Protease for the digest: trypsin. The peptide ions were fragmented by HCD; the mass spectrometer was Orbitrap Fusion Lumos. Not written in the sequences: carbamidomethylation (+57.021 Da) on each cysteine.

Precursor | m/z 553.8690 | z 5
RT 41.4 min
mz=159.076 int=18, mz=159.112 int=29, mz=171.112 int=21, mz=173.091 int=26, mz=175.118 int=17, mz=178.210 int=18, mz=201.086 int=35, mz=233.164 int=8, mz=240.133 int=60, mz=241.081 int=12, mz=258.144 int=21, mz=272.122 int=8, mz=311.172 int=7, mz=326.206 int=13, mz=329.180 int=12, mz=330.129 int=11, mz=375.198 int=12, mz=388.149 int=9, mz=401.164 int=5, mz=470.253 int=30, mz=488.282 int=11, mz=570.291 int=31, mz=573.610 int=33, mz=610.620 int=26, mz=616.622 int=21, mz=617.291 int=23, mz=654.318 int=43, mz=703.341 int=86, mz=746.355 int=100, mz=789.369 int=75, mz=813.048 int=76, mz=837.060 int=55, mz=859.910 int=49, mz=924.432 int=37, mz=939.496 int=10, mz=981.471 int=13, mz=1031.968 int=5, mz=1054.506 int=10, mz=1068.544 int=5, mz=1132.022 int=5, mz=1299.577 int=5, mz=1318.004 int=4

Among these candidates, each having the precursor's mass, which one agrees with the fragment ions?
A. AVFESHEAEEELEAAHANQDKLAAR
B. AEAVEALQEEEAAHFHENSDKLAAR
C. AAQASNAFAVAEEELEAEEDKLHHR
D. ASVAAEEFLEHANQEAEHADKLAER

D, ASVAAEEFLEHANQEAEHADKLAER.

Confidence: secure
Fragment annotation:
746.355  y19(3+)
703.341  y18(3+)
813.048  y21(3+)
789.369  y20(3+)
240.133  b3-H2O
859.910  y15(2+)
654.318  y17(3+)
924.432  y16(2+)
201.086  int(AE)
573.610  y15(3+)
570.291  y10(2+)
470.253  y8(2+)
173.091  int(AE-CO)
171.112  int(VA)
258.144  b3
616.622  y16(3+)
159.076  b2
175.118  y1
329.180  b4
375.198  y3
488.282  y4
330.129  int(AEE)
939.496  y8
1054.506  y18(2+)
272.122  int(AAE)
311.172  b4-H2O
401.164  int(AAEE)
1068.544  y9